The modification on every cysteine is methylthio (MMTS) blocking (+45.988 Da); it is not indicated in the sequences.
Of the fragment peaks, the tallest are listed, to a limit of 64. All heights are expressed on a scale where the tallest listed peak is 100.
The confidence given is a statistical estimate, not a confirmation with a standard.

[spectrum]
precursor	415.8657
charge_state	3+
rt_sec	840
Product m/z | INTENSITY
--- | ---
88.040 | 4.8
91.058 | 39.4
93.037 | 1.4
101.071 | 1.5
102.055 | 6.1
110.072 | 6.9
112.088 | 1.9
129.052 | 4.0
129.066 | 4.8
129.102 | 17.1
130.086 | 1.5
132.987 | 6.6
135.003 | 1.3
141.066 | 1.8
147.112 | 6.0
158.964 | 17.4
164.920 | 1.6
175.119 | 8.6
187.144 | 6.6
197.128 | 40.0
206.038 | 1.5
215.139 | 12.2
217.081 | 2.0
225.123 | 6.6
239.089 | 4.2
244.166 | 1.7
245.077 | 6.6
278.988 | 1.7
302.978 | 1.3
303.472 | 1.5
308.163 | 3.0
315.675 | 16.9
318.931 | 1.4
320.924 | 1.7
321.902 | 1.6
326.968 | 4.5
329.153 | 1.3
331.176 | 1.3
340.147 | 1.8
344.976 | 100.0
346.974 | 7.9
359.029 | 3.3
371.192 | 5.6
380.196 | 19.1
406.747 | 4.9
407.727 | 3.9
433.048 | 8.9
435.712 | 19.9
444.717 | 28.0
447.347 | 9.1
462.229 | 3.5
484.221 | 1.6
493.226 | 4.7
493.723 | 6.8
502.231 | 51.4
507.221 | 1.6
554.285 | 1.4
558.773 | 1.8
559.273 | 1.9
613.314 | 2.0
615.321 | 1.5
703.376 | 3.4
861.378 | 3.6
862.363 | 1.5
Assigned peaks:
88.040,Imm-D
101.071,Imm-Q
102.055,a(1)
112.088,Imm-R-NH3
175.119,y(1)
215.139,a(2)
225.123,b(2)-H2O
315.675,y(5)++
340.147,b(3)-H2O
371.192,y(6)-H2O++
380.196,y(6)++
435.712,y(7)-H2O++
444.717,y(7)++
493.226,y(8)-H2O++
502.231,y(8)++
558.773,y(9)++
559.273,y(9)++ isotope
613.314,y(5)-NH3
Top hit: ELDEEGNQRR (prob. 0.99)
Molecular formula: C48H80N18O21 | Error: +0.6 ppm | Matched intensity: 35% | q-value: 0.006 | Protein: Rho-associated protein kinase 1 (ROCK1, Q13464) | Residues: 466-475 | Species: Homo sapiens

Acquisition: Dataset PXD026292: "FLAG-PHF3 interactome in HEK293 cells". Biological source: Homo sapiens. Cleaved with trypsin. MS2 spectra: HCD, acquired on Q Exactive.